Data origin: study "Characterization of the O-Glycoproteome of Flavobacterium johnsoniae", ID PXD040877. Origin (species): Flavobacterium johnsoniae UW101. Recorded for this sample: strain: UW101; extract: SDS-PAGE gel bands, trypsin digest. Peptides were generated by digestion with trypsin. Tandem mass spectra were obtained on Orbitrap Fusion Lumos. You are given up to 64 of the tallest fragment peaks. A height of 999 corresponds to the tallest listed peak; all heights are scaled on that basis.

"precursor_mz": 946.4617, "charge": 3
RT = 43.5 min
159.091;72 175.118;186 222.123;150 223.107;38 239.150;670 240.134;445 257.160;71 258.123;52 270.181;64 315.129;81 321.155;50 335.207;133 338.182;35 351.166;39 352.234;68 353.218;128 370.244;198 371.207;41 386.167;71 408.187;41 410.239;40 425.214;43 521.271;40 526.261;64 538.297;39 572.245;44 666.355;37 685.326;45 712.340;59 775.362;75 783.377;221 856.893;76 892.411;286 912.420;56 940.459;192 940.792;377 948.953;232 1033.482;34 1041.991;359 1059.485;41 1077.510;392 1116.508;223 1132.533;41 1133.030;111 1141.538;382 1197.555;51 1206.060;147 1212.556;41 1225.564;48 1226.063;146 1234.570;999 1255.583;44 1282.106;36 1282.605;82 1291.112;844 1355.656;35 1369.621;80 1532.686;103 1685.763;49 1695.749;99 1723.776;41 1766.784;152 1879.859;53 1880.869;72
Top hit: QKIGEQAWIAYYNRGFEAWTSYR
Conf.: almost certain
Lower-ranked matches: n/a
PTMs: none
Formula: C132H185N35O36
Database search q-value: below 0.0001
Species: Flavobacterium johnsoniae
Residues the ladder does not order: Q1-K2, Y12-R14
Ion assignments: 1234.570 (y20(2+)), 1291.112 (y21(2+)), 239.150 (b2-18), 240.134 (b2-17), 1077.510 (y17(2+)), 1141.538 (y18(2+)), 940.792 (parent-17(3+)), 1041.991 (y16(2+)), 892.411 (y14(2+)), 948.953 (y15(2+)), 1116.508 (y9), 783.377 (y6), 370.244 (b3), 940.459 (parent-18(3+)), 175.118 (y1), 1766.784 (y14-17), 1206.060 (y19(2+)), 1226.063 (y20-17(2+)), 353.218 (b3-17), 1133.030 (y18-17(2+)), 1532.686 (y12-17), 1695.749 (y13-17), 1282.605 (y21-17(2+)), 315.129 (int GEQ), 1369.621 (y11-17), 856.893 (y13(2+)), 775.362 (y12(2+)), 159.091 (W immonium), 1880.869 (y15-17 iso1), 257.160 (b2), 386.167 (int GEQA), 352.234 (b3-18), 526.261 (y4), 712.340 (y5), 912.420 (y7), 1879.859 (y15-17), 258.123 (int AW), 1197.555 (y19-17(2+)), 321.155 (y2-17), 1225.564 (y20-18(2+)), 1255.583 (y10-17), 425.214 (y3), 408.187 (y3-17), 1059.485 (y8), 1132.533 (y18-18(2+)), 371.207 (int AWI), 410.239 (b4-17), 538.297 (b5-18), 666.355 (b6-18), 1282.106 (y21-18(2+)), 338.182 (y2), 1033.482 (y16-17(2+))